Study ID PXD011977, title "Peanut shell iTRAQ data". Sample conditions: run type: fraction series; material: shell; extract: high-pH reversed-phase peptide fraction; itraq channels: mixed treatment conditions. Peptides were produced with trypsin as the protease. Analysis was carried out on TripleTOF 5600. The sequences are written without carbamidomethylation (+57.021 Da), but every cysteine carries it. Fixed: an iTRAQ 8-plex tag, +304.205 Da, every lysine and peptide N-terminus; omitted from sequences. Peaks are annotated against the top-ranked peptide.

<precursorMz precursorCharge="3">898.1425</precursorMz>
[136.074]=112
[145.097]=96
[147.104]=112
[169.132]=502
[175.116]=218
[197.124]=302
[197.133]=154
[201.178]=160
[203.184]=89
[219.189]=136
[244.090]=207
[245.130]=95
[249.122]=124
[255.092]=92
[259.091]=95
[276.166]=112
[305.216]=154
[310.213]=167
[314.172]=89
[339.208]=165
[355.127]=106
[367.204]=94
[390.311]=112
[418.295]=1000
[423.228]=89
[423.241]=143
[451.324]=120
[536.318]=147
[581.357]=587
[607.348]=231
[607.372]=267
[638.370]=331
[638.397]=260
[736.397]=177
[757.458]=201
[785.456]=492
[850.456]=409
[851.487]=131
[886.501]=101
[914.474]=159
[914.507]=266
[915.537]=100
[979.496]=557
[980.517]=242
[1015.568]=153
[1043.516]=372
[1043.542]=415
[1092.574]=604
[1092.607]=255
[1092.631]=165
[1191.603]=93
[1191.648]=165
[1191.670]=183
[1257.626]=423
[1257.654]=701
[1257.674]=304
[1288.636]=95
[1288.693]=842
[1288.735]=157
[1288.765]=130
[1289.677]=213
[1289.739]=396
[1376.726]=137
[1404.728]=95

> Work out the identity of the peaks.
175.116 = y1 +R | 276.166 = y2 +T | 423.241 = y3 +F | 536.318 = y4 +L | 607.348 = y5 +A | 736.397 = y6 +E | 850.456 = y7 +N | 979.496 = y8 +E | 1092.574 = y9 +L | 1191.648 = y10 +V | 1288.693 = y11 +P | 418.295 = b1 +L | 581.357 = b2 +Y | 638.370 = b3 +G | 785.456 = b4 +F | 914.507 = b5 +E | 1043.542 = b6 +E | 1257.626 = b8 +VD | 757.458 = a4 | 886.501 = a5 | 245.130 = FP internal | 249.122 = FT internal | 259.091 = EE internal | 310.213 = PVL internal | 314.172 = EAL internal | 136.074 = immonium Y

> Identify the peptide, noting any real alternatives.
* LYGFEEVDFPVLENEALFTR - 0.99

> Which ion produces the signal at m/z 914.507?
It is b5 at m/z 914.507: the first 5 residues (LYGFE), charge 1+.